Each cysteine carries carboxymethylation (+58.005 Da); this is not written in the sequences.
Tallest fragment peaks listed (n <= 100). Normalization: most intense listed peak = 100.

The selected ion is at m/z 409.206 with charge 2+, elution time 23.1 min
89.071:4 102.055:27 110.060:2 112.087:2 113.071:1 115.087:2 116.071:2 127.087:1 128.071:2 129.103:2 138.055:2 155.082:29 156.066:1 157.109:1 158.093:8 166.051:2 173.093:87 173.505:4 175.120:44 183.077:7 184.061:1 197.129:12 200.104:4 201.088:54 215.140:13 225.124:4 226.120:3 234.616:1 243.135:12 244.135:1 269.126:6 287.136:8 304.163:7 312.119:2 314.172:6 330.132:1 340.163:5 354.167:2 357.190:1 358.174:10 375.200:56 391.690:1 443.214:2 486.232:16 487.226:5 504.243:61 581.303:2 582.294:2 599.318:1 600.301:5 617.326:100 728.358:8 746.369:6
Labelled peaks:
ion	m/z
y(5)	617.326
a(2)	173.093
y(4)	504.243
y(3)	375.200
b(2)	201.088
y(1)	175.120
immonium E	102.055
y(4)-18	486.232
internal Q[+0.9840]L-28	215.140
internal Q[+0.9840]L	243.135
y(3)-17	358.174
y(1)-17	158.093
y(6)-18	728.358
y(2)-17	287.136
y(2)	304.163
b(2)-18	183.077
y(6)	746.369
b(3)	314.172
y(5)-17	600.301
internal EAE-18	312.119
immonium R-17	112.087
b(4)	443.214
b(2)-17	184.061
y(1)-18	157.109
y(5)-18	599.318
y(3)-18	357.190
internal EAE	330.132
Top candidate: AQ[+0.9840]LEAER
Estimated confidence: secure
Chemical formula: C33H56N10O14 | Matched intensity: 84% | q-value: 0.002 | Taxon: Mytilus edulis | Observed mass: 816.397 Da | Stretches of unproven order: none

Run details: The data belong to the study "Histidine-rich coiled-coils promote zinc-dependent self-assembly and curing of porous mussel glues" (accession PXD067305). This sample is of Mytilus edulis origin. Enzyme: trypsin. MS used: Orbitrap Fusion.